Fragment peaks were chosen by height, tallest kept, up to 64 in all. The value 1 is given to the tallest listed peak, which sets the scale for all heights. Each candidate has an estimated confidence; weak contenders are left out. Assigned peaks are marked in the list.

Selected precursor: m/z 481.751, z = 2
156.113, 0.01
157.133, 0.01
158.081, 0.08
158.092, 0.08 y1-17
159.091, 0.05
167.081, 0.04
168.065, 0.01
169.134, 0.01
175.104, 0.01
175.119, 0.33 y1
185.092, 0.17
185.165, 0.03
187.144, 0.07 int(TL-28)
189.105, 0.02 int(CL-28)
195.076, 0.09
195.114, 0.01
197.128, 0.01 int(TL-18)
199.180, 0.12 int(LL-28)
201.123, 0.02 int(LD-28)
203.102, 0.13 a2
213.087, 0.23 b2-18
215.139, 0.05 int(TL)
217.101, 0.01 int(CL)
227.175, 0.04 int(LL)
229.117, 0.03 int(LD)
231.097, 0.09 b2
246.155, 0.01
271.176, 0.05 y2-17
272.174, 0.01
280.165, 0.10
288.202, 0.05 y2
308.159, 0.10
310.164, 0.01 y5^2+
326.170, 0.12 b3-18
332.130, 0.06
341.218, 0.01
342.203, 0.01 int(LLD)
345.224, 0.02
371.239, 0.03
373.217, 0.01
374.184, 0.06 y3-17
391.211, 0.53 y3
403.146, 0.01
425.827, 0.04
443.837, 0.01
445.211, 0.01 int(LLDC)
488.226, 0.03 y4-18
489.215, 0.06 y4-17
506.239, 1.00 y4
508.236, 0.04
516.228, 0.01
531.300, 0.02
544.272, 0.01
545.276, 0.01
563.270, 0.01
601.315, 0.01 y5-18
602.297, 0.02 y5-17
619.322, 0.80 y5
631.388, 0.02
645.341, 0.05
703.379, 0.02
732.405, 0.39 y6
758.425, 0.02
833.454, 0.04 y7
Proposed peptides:
#1 ETLLDCLR (confidence 0.99)
Mods: none
Share of listed intensity explained: 79%
Cleavages seen: 7 of 7
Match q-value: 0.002
Protein: Xanthine dehydrogenase family protein, small subunit (SPOA0413, Q5LKG8)
Species: Ruegeria pomeroyi
Measured neutral mass: 961.487 Da

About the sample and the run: Organisms in this study: Alteromonas macleodii and Ruegeria pomeroyi DSS-3. Conditions of this sample: strain: DSS-3; material: cells; medium: acetate. Digestion enzyme: trypsin. Instrument: Orbitrap Fusion.